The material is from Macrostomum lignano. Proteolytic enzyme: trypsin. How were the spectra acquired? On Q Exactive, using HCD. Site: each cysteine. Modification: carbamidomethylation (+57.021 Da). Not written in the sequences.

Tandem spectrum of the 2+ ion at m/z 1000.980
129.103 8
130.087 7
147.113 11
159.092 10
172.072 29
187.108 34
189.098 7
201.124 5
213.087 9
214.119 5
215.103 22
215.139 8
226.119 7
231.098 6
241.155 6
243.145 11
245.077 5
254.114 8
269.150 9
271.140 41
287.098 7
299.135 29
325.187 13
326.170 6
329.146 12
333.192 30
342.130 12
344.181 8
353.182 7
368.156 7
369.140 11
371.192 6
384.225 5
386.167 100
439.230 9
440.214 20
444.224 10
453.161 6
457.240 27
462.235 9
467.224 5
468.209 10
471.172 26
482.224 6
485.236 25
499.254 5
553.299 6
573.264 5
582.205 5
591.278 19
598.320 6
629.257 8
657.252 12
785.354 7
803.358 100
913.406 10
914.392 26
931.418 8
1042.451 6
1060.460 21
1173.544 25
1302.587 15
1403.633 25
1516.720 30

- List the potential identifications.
  DVNGVLTELEQPDEEWK
Confidence: 0.99

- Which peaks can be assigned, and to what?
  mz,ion
129.103,y1-H2O
130.087,y1-NH3
147.113,y1
159.092,W immonium
172.072,internal NG
187.108,a2
213.087,internal PD
214.119,internal VN
215.103,b2
215.139,internal LT
226.119,internal QP
231.098,internal TE
245.077,internal DE
271.140,internal VNG
326.170,internal LTE-H2O
329.146,b3
333.192,y2
342.130,internal PDE
344.181,internal LTE
353.182,internal LEQ-H2O
368.156,b4-H2O
369.140,b4-NH3
371.192,internal LEQ
384.225,internal NGVL
386.167,b4
444.224,y3-H2O
457.240,a5
462.235,y3
467.224,b5-H2O
468.209,b5-NH3
471.172,internal PDEE
485.236,b5
573.264,y4-H2O
591.278,y4
598.320,b6
657.252,internal PDEEW
785.354,y6-H2O
803.358,y6
913.406,y7-H2O
914.392,y7-NH3
931.418,y7
1042.451,y8-H2O
1060.460,y8
1173.544,y9
1302.587,y10
1403.633,y11
1516.720,y12

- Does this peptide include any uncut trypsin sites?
  No, none.

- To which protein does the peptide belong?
  Methylmalonyl-CoA epimerase, mitochondrial (BOX15_Mlig004497g1, A0A267EKD3), residues 168 to 184.

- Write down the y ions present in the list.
  y1, y2, y3, y4, y6, y7, y8, y9, y10, y11 and y12.

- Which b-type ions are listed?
  b2, b3, b4, b5 and b6.